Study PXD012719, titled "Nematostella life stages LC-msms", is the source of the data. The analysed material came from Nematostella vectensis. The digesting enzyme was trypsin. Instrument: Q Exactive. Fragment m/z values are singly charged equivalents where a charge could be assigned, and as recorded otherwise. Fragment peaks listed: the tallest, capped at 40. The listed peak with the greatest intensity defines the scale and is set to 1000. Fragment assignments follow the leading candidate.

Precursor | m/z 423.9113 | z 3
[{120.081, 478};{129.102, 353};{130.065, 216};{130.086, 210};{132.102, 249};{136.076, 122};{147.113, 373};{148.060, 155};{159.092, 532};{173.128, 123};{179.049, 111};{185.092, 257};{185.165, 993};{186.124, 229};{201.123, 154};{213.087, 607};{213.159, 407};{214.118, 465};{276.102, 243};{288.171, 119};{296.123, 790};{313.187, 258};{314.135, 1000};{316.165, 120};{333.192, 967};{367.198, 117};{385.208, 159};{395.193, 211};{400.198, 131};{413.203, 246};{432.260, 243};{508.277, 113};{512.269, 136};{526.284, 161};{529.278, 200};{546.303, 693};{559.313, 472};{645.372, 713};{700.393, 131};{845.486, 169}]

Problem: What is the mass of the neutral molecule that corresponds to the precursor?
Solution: Multiplying (m/z − 1.00728) by 3 gives a neutral mass of 1268.712 Da.

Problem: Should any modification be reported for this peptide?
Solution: No, nothing to report.

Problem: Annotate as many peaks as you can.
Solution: 129.10 y(1)-H2O; 130.09 y(1)-NH3; 147.11 y(1); 159.09 imm(W); 173.13 int TV-CO; 185.09 int PD-CO; 185.17 a(2); 186.12 int VN-CO; 201.12 int TV; 213.09 int PD; 213.16 b(2); 214.12 int VN; 296.12 int PDT-H2O; 313.19 int VVN; 314.14 int PDT; 316.17 y(2)-NH3; 333.19 y(2); 400.20 int NVW; 413.20 int PDTV; 432.26 y(3); 508.28 b(5)-H2O; 512.27 int PDTVV; 526.28 b(5); 546.30 y(4); 645.37 y(5); 845.49 y(7)

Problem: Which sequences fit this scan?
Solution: VLPDTVVNVWK
Probability correct: 99%

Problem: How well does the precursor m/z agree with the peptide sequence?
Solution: A theoretical m/z of 423.9116 puts the error at -0.6 ppm.